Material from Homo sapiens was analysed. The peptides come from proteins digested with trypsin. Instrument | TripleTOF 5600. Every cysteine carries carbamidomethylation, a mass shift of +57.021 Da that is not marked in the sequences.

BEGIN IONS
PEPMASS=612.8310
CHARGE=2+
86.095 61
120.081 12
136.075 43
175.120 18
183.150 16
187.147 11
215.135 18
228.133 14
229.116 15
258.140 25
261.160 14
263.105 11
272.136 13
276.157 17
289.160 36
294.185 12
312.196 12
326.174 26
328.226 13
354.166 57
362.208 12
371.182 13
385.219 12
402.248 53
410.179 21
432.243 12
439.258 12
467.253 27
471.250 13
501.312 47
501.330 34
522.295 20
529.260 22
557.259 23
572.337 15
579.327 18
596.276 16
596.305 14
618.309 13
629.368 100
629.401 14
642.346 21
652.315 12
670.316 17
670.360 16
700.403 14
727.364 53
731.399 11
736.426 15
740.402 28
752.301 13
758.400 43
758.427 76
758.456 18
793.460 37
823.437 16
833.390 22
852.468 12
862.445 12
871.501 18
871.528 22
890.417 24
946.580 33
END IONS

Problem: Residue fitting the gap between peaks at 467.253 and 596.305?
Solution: Measured gap 129.052 versus residue mass 129.043: a match to glutamate (E).

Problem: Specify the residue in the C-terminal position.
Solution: Arginine (R)

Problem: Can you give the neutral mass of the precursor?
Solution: Result 1223.647 Da; calc: (m/z − 1.00728) × 2.

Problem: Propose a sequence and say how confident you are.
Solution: [-17.0265]-QEILEQVLNR (confidence 99%)

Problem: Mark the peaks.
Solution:
86.10 immonium L/I
175.12 y1
272.14 y2-NH3
289.16 y2
326.17 a3
354.17 b3
385.22 y3-NH3
402.25 y3
439.26 a4
467.25 b4
501.31 y4
596.31 b5
629.37 y5
740.40 y6-H2O
758.43 y6
871.50 y7

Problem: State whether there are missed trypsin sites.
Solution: No site was missed.

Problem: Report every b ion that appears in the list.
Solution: b3, b4 and b5.

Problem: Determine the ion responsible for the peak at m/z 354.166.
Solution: The annotation at m/z 354.166 is b3, which stands for the first 3 residues (QEI), charge 1+.